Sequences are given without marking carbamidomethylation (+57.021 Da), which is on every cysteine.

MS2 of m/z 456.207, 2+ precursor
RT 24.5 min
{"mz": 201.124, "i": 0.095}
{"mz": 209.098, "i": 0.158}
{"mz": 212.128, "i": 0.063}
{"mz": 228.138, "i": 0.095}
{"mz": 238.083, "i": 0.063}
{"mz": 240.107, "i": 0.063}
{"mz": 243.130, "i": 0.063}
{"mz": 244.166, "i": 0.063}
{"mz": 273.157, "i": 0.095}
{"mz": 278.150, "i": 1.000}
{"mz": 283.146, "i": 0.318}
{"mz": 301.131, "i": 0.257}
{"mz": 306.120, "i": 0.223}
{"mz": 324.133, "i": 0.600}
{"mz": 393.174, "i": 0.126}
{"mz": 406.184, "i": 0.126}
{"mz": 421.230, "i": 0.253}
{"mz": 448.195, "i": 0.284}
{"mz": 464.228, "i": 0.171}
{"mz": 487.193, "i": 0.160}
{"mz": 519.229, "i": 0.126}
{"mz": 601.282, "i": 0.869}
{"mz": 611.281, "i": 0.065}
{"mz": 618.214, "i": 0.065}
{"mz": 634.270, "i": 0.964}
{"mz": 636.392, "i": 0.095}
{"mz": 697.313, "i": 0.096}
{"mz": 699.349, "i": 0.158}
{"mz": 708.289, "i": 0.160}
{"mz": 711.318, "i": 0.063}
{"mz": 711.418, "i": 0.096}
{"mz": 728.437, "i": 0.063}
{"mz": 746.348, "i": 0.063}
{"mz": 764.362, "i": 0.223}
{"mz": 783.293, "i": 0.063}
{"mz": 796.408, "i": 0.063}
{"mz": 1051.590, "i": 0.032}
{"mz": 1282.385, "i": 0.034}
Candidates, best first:
* FYHADMK [70%]
Annotated peaks:
{"mz": 201.124, "i": 0.095} (unknown)
{"mz": 209.098, "i": 0.158} (unknown)
{"mz": 212.128, "i": 0.063} (unknown)
{"mz": 228.138, "i": 0.095} (unknown)
{"mz": 238.083, "i": 0.063} (unknown)
{"mz": 240.107, "i": 0.063} (unknown)
{"mz": 243.130, "i": 0.063} (unknown)
{"mz": 244.166, "i": 0.063} (unknown)
{"mz": 273.157, "i": 0.095} (unknown)
{"mz": 278.150, "i": 1.000} (y2)
{"mz": 283.146, "i": 0.318} (a2)
{"mz": 301.131, "i": 0.257} (unknown)
{"mz": 306.120, "i": 0.223} (unknown)
{"mz": 324.133, "i": 0.600} (unknown)
{"mz": 393.174, "i": 0.126} (y3)
{"mz": 406.184, "i": 0.126} (unknown)
{"mz": 421.230, "i": 0.253} (unknown)
{"mz": 448.195, "i": 0.284} (b3)
{"mz": 464.228, "i": 0.171} (unknown)
{"mz": 487.193, "i": 0.160} (internal-YHAD)
{"mz": 519.229, "i": 0.126} (b4)
{"mz": 601.282, "i": 0.869} (y5)
{"mz": 611.281, "i": 0.065} (unknown)
{"mz": 618.214, "i": 0.065} (unknown)
{"mz": 634.270, "i": 0.964} (b5)
{"mz": 636.392, "i": 0.095} (unknown)
{"mz": 697.313, "i": 0.096} (unknown)
{"mz": 699.349, "i": 0.158} (unknown)
{"mz": 708.289, "i": 0.160} (unknown)
{"mz": 711.318, "i": 0.063} (unknown)
{"mz": 711.418, "i": 0.096} (unknown)
{"mz": 728.437, "i": 0.063} (unknown)
{"mz": 746.348, "i": 0.063} (unknown)
{"mz": 764.362, "i": 0.223} (unknown)
{"mz": 783.293, "i": 0.063} (unknown)
{"mz": 796.408, "i": 0.063} (unknown)
{"mz": 1051.590, "i": 0.032} (unknown)
{"mz": 1282.385, "i": 0.034} (unknown)

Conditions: Species: Oncorhynchus mykiss. Recorded for this sample: material: posterior intestinal mucosa; treatment: Yersinia ruckeri biotype 1 (CSF007-82) bath exposure; time: 3 days post exposure; extract: FASP tryptic digest. The peptides come from proteins digested with trypsin. Instrument for these spectra: TripleTOF 5600.